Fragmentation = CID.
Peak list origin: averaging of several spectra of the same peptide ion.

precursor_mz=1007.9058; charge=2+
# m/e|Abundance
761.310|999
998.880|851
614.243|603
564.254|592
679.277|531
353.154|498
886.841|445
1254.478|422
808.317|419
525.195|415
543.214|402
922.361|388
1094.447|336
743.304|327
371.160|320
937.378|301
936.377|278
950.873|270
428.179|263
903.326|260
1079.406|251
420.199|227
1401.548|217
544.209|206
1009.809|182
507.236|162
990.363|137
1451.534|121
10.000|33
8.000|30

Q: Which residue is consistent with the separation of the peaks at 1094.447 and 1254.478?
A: They sit 160.031 apart, and that matches cysteine (C) with carbamidomethylation (residue mass 160.031).

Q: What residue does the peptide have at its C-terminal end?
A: K, lysine.

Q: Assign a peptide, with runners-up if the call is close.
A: GGGAGAGDAFC[+57.0215]SAQEDGSSGEK, confident, 99%

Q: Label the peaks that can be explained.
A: 420.20: y4; 507.24: y5; 564.25: y6; 679.28: y7; 808.32: y8; 936.38: y9; 1094.45: y11; 1254.48: y12; 1401.55: y13; 886.84: y18++; 922.36: y19++; 950.87: y20++; 371.16: b6; 428.18: b7; 543.21: b8; 614.24: b9; 761.31: b10; 1079.41: b13; 1451.53: b16; 353.15: b6-H2O; 525.20: b8-H2O; 743.30: b10-H2O; 903.33: b11-H2O; 990.36: b12-H2O; 998.88: prec-H2O++; 544.21: b8 M+1; 937.38: y9 M+1

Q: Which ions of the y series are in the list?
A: y4, y5, y6, y7, y8, y9, y11, y12, y13, y18, y19 and y20.

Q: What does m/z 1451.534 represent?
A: The ion b16 gives the peak at m/z 1451.534; it corresponds to the first 16 residues (GGGAGAGDAFCSAQED), charge 1+.

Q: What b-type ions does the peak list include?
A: b6, b7, b8, b9, b10, b13 and b16.